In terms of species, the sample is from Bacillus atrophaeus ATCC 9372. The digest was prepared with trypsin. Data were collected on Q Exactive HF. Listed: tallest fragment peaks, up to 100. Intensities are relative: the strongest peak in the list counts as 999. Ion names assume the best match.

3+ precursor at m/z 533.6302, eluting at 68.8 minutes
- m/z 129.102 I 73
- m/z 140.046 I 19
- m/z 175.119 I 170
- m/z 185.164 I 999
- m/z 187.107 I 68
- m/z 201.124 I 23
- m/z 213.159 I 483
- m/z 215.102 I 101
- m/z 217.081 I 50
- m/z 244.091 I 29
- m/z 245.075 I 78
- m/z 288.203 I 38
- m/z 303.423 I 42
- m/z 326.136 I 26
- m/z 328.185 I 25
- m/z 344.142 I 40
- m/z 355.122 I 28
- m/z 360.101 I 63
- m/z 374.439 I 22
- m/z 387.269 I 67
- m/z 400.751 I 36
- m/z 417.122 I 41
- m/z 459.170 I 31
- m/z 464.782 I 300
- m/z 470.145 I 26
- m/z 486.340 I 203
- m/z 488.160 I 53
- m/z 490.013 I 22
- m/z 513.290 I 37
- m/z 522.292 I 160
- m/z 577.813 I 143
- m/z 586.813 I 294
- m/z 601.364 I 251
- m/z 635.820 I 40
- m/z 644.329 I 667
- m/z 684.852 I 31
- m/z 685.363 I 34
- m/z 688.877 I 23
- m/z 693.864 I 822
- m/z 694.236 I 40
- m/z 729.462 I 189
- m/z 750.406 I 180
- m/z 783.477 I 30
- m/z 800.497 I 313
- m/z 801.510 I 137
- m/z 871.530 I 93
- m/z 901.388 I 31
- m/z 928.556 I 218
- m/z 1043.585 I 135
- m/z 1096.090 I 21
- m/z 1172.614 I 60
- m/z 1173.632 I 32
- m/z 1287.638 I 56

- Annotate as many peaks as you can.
  175.12  y1 +R
288.20  y2 +I
387.27  y3 +V
486.34  y4 +V
601.36  y5 +D
729.46  y6 +K
800.50  y7 +A
400.75  y7^2
871.53  y8 +A
928.56  y9 +G
464.78  y9^2
1043.59  y10 +D
522.29  y10^2
1172.61  y11 +E
586.81  y11^2
1287.64  y12 +D
644.33  y12^2
693.86  y13^2 +V
750.41  y14^2 +L
213.16  b2 +VL
783.48  y7-NH3
513.29  y10-H2O^2
577.81  y11-H2O^2
635.82  y12-NH3^2
684.85  y13-H2O^2
185.16  a2
187.11  int. VD-CO
215.10  int. VD
217.08  int. DE-CO
244.09  int. DGA
245.08  int. DE
326.14  int. VDE-H2O
328.19  int. LVD
344.14  int. VDE
360.10  int. DED
417.12  int. DEDG
459.17  int. VDED

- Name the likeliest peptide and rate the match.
  #1 VLVDEDGAAKDVVIR, 99%

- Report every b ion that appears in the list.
  b2.

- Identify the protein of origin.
  Ribonuclease R (rnr, A0ABM5M0Y5), residues 425 to 439.